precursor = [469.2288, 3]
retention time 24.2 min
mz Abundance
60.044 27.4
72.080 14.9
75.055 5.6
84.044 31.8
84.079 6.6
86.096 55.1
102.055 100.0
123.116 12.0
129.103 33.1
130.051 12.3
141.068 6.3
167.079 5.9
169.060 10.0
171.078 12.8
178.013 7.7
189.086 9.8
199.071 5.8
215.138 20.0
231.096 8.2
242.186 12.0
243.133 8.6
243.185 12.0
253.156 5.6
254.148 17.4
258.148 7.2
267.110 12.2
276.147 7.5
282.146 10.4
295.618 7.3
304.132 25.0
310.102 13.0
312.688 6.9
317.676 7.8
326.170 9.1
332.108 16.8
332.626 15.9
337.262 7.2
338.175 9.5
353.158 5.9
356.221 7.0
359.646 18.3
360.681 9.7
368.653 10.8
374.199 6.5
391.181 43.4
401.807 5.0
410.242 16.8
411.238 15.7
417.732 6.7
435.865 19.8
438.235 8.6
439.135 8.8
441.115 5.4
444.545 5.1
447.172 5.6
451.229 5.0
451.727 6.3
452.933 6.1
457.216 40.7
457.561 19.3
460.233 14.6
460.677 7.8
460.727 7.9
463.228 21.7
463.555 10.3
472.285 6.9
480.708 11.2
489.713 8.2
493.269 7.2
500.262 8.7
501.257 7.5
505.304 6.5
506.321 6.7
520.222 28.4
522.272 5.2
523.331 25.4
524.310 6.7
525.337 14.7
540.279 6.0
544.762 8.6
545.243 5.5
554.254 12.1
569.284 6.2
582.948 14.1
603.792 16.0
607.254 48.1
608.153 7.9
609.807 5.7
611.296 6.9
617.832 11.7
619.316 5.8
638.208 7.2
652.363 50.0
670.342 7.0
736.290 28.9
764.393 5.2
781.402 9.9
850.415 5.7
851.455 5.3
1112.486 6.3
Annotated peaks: 391.181 y3+ +DEK, 520.222 y4+ +E, 607.254 y5+ +S, 304.132 y5++, 736.290 y6+ +E, 368.653 y6++, 489.713 y8++ +LE, 129.103 y1-H2O+, 258.148 y2-H2O+, 295.618 y5-NH3++, 359.646 y6-H2O++, 480.708 y8-H2O++, 544.762 y9-H2O++, 545.243 y9-NH3++, 169.060 b2-H2O+, 282.146 b3-H2O+, 410.242 b4-H2O+, 523.331 b5-H2O+, 524.310 b5-NH3+, 652.363 b6-H2O+, 781.402 b7-H2O+, 102.055 a1+, 463.228 parent-H2O+++, 463.555 parent-NH3+++, 215.138 int LE-CO, 242.186 int LK, 243.133 int LE, 332.108 int SED, 60.044 Imm-S, 84.044 Imm-E-H2O, 84.079 Imm-K-NH3, 86.096 Imm-L/I
ID: EGLKLEESEDEK - good
Precursor mass error: +1.8 ppm
Explained intensity: 53%
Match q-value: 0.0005

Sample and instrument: Sampled organism(s): Morus alba. Sample details: material: suspension culture cells; extract: total protein, phenol extraction, tryptic digest. For digestion, trypsin was used. Mass spectrometer: 6550 iFunnel Q-TOF LC/MS. Fragmentation method: CID.